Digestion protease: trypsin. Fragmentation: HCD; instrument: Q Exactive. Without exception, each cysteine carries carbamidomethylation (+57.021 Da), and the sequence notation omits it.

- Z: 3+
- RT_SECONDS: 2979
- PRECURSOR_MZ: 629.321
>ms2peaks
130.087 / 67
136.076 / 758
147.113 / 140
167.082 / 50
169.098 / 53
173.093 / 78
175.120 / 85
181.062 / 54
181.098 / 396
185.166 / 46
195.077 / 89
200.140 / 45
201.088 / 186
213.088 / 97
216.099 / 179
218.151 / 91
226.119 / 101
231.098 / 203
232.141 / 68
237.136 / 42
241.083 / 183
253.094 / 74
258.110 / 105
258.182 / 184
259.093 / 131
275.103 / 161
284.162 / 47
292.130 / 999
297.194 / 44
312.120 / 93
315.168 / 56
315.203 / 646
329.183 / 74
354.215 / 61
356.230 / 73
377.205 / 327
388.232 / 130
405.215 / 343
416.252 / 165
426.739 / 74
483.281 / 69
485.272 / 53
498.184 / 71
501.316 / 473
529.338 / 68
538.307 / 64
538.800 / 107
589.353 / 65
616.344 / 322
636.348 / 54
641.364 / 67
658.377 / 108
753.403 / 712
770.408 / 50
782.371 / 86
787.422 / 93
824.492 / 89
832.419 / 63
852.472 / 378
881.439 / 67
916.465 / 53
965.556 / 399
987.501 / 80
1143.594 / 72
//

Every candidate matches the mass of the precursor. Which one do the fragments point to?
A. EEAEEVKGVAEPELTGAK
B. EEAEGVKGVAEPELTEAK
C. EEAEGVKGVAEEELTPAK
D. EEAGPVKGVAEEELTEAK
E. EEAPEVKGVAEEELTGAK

Candidate C.

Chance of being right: 99%
Assigned peaks:
130.087  y1-NH3
147.113  y1
200.140  y2-H2O
218.151  y2
231.098  a2
241.083  b2-H2O
258.110  int. AEG
259.093  b2
297.194  y3-H2O
312.120  b3-H2O
315.203  y3
356.230  int. KGVA
416.252  y4
498.184  b5-H2O
529.338  y5
636.348  y12²⁺
658.377  y6
782.371  b8-H2O
787.422  y7
881.439  b9-H2O
916.465  y8
987.501  y9
1143.594  y11